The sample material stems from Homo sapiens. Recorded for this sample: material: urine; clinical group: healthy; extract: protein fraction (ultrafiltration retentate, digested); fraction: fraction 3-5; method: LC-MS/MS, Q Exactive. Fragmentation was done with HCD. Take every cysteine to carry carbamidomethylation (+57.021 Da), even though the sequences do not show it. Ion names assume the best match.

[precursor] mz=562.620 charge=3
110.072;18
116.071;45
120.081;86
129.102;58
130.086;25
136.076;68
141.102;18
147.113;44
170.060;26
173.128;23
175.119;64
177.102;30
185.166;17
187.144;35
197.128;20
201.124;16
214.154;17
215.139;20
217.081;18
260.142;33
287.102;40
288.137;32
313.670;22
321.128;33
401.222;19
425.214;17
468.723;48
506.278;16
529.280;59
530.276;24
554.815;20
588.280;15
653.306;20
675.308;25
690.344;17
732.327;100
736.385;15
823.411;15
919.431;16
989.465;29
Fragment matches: 732.327 y6, 136.076 Y immonium, 175.119 y1, 529.280 b4, 260.142 a2, 288.137 b2, 989.465 y9, 675.308 y5, 401.222 b3, 425.214 y3, 588.280 y4, 823.411 b8-H2O, 736.385 b7-H2O
Peptide matches:
#1 [+43.0058]-MLLQPAGSLGSYSYR | probable, 90%
Mods: carbamylation on the N-terminus
Calculated monoisotopic mass: 1684.8243 Da
Share of listed intensity explained: 39%
Bond coverage: 9 of 14
Protein match: Prostaglandin-H2 D-isomerase (PTGDS, P41222)
Organism: Homo sapiens
Neutral mass: 1684.838 Da